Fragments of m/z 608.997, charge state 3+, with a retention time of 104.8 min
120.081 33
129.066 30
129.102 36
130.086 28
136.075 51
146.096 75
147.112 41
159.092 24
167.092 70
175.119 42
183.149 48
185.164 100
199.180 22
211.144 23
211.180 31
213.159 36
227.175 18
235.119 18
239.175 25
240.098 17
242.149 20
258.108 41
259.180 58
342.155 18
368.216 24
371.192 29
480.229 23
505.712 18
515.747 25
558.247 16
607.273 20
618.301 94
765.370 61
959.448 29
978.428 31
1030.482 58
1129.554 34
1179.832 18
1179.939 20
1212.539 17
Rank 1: VLEQLIVAH(+57.02)FPMQSR, 0.90
Molecular formula: C82H133N23O22S | Calculated mass: 1823.9716 Da | Explained intensity: 40% | Cleavages seen: 7 of 14 | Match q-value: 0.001 | Protein: DNA-dependent protein kinase catalytic subunit (PRKDC, P78527) | Observed mass: 1823.969 Da | Stretches of unproven order: V1-L2, E3-I6, P11-S14
Labelled peaks: 185.164 = a(2), 618.301 = y(5), 765.370 = y(6), 1030.482 = y(8), 175.119 = y(1), 213.159 = b(2), 1129.554 = y(9), 120.081 = F immonium, 371.192 = int LEQ, 959.448 = y(7), 515.747 = y(8)++, 480.229 = y(7)++

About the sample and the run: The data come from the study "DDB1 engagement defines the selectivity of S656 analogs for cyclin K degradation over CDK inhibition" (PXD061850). This sample is of Homo sapiens origin. The study characterises S656, a molecular glue degrader that drives CRL4-dependent degradation of cyclin K, found in a phenotypic screen of primary acute myeloid leukemia specimens. Whole-proteome mass spectrometry compared OCI-AML5 cells treated for 5 hours with 8 µM S656 or DMSO vehicle in biological triplicate. OCI-AML5 cells treated with DMSO or 8 µM S656 for 5 h, lysed in Triton X-100 buffer, trypsin digested; Q Exactive HF with FAIMS stepping six compensation voltages, m/z 540-661 window; PEAKS X Pro and DEP analysis. The sample: strain: OCI-AML5; material: cells. The peptides come from proteins digested with trypsin. Which instrument and fragmentation? Q Exactive HF and HCD.